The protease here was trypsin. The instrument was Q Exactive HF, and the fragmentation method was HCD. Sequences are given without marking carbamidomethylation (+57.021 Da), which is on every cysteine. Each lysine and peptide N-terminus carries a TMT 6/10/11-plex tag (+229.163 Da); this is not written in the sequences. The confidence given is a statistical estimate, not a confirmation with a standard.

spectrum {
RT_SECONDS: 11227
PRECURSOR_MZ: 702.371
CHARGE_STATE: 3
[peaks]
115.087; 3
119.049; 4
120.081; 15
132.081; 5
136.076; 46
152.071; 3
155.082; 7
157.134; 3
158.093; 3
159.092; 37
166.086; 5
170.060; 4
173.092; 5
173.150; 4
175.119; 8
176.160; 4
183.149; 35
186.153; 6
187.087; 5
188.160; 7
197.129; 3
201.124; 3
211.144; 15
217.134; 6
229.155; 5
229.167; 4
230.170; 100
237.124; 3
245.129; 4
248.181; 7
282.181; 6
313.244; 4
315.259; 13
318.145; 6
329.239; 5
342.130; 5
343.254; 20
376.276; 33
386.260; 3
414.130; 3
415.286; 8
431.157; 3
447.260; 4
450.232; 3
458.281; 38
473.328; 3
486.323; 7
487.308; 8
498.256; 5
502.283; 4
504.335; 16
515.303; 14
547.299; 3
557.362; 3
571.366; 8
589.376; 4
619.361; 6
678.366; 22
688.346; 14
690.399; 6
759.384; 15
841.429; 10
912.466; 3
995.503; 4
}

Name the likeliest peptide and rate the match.
GTNADAWEDLLADQK (99%)

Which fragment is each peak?
376.276 y1 +K; 504.335 y2 +Q; 619.361 y3 +D; 690.399 y4 +A; 502.283 b3 +GTN; 688.346 b5 +AD; 759.384 b6 +A; 486.323 y2-H2O; 487.308 y2-NH3; 431.157 int(WED); 159.092 W immonium; 230.170 intact tag

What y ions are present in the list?
y1, y2, y3 and y4.

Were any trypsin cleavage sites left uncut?
No.